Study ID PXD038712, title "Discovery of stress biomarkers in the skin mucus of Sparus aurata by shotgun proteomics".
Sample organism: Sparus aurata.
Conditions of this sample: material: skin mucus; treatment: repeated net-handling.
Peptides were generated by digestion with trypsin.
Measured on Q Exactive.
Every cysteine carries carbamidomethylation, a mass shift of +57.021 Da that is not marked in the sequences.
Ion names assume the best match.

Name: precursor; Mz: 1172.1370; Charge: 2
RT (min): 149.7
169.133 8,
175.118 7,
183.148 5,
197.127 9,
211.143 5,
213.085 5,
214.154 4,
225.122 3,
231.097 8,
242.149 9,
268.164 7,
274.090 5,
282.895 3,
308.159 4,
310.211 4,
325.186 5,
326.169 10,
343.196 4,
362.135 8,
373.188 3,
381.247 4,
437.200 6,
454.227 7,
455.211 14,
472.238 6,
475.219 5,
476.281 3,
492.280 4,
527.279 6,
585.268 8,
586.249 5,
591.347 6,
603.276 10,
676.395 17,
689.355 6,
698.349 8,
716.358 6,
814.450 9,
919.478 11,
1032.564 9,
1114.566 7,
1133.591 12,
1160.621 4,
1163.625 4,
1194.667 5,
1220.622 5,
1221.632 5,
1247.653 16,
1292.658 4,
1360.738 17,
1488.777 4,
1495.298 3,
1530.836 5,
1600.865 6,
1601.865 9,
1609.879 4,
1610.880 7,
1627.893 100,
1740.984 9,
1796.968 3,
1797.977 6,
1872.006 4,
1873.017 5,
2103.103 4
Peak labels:
y1	175.12
internal LP-CO	183.15
internal LP	211.14
internal TE-H2O	213.09
a2	214.15
b2-NH3	225.12
internal TE	231.10
b2	242.15
internal LPG	268.16
b3-H2O	325.19
b3-NH3	326.17
b3	343.20
internal TEM	362.14
internal LPGI	381.25
b4-H2O	454.23
b4-NH3	455.21
b4	472.24
internal LTEM	475.22
y4	476.28
b5-H2O	585.27
b5-NH3	586.25
b5	603.28
y6	676.40
b6-H2O	698.35
b6	716.36
y16²⁺	814.45
y9	919.48
y10	1032.56
y11	1160.62
y12	1247.65
y13	1360.74
y15	1530.84
y16-H2O	1609.88
y16-NH3	1610.88
y16	1627.89
y17	1740.98
y18	1872.01
y18 isotope	1873.02
First choice: QLTEMLPGILSQLGADSLTSLR [99%]
Elemental formula: C101H175N27O34S
Matched intensity: 73%
Backbone bonds with an ion: 14 of 21
From protein: Transcription factor BTF3 (LOC115571890, A0A671VBH4)
Taxon: Sparus aurata
Measured neutral mass: 2342.259 Da